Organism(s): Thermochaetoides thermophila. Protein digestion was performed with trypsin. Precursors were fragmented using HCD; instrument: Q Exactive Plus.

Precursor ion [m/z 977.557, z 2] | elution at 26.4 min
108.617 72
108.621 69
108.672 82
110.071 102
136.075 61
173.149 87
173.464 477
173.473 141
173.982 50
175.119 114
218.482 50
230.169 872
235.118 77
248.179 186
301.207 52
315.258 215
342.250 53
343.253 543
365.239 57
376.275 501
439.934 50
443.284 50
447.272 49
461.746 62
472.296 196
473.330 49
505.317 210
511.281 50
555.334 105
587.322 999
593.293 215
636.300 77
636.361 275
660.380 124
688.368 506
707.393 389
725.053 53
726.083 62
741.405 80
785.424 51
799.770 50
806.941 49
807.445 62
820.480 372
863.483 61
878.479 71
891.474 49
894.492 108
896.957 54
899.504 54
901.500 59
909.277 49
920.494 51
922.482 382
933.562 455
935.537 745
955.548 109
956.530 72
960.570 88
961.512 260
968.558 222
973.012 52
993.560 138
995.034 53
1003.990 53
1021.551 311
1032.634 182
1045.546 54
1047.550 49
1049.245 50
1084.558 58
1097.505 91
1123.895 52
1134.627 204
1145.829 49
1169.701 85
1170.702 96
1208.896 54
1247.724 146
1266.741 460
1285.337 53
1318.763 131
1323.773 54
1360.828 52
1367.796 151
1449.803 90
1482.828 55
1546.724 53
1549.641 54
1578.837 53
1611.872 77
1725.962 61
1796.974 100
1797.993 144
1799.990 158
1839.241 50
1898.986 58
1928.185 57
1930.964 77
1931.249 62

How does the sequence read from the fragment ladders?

The precursor has m/z 977.557 and charge 2+, which gives a neutral mass of 1953.099 Da.

y-ion ladder, read starting at the C-terminus, from H2O plus a proton (19.018):
y1 376.275: +357.257 = K(+229.16)
y2 505.317: +129.042 = E
y3 636.361: +131.044 = M
y4 707.393: +71.032 = A
y5 820.480: +113.087 = L/I
y6 933.562: +113.082 = L/I
y7 1032.634: +99.072 = V
y8 1169.701: +137.067 = H
y9 1266.741: +97.040 = P
y10 1367.796: +101.055 = T
y11 1482.828: +115.032 = D
y12 1611.872: +129.044 = E
From the last y ion to the intact peptide (MH+): 342.23 = L/I with the terminal +229.16

b series (read from the N-terminus; start 1.007, a proton):
b1 343.253: +342.246 = L/I with the terminal +229.16
b2 472.296: +129.043 = E
b3 587.322: +115.026 = D
b4 688.368: +101.046 = T
b5 785.424: +97.056 = P
b6 922.482: +137.058 = H
b7 1021.551: +99.069 = V
b8 1134.627: +113.076 = L/I
b9 1247.724: +113.097 = L/I
b10 1318.763: +71.039 = A
b11 1449.803: +131.040 = M
b12 1578.837: +129.034 = E
What is left from the last b ion to MH+ less water: 357.26 = K(+229.16)

With a calculated mass of 1953.101 Da, (+229.16)-IEDTPHVLLAMEK(+229.16) is the matched peptide. The steps do not tell L from I, so the letters chosen there are not shown by the ladders.

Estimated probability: 99%
Annotated peaks: 110.071 = immonium H; 230.169 = tag ion; 235.118 = int PH; 315.258 = a1; 343.253 = b1; 376.275 = y1; 447.272 = int PHVL; 461.746 = b6^2+; 472.296 = b2; 505.317 = y2; 511.281 = b7^2+; 587.322 = b3; 636.361 = y3; 660.380 = a4; 688.368 = b4; 707.393 = y4; 785.424 = b5; 820.480 = y5; 894.492 = a6; 922.482 = b6; 933.562 = y6; 968.558 = precursor-H2O^2+; 993.560 = a7; 1021.551 = b7; 1032.634 = y7; 1134.627 = b8; 1169.701 = y8; 1170.702 = y8 isotope; 1247.724 = b9; 1266.741 = y9; 1318.763 = b10; 1367.796 = y10; 1449.803 = b11; 1482.828 = y11; 1578.837 = b12; 1611.872 = y12